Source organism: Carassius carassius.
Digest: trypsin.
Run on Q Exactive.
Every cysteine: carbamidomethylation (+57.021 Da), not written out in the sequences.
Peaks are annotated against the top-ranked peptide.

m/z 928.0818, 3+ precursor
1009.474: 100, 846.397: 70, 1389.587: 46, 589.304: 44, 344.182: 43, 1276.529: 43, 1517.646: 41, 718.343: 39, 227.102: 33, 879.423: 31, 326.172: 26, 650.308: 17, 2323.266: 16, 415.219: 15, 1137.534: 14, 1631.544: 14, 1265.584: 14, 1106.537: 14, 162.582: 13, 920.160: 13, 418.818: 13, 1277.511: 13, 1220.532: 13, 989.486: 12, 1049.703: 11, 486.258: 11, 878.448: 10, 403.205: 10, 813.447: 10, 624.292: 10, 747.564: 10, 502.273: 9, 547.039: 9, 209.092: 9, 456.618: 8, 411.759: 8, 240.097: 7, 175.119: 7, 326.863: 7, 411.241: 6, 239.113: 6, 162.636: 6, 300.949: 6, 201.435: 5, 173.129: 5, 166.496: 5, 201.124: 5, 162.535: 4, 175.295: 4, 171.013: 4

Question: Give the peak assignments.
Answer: 175.119: y1 | 403.205: y3 | 502.273: y4 | 589.304: y5 | 718.343: y6 | 846.397: y7 | 1009.474: y8 | 1137.534: y9 | 1265.584: y10 | 344.182: b3 | 415.219: b4 | 486.258: b5 | 1276.529: b11 | 1389.587: b12 | 1517.646: b13 | 624.292: y10-H2O^2+ | 227.102: b2-H2O | 326.172: b3-H2O | 173.129: TV-CO internal | 201.124: TV internal

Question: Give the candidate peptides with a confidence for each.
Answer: [Acetyl]-TTVAAEYDHMDIQQQYQESVNNR
Match confidence: 0.99

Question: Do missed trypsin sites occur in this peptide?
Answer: No missed sites.

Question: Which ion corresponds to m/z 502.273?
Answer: What appears at m/z 502.273 is y4, namely the last 4 residues (VNNR), charge 1+.

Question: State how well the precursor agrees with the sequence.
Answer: We calculate m/z 928.0840, so the error is -2.3 ppm.

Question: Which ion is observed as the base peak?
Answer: Ion: y8. m/z: 1009.474. Corresponds to the last 8 residues (YQESVNNR), charge 1+.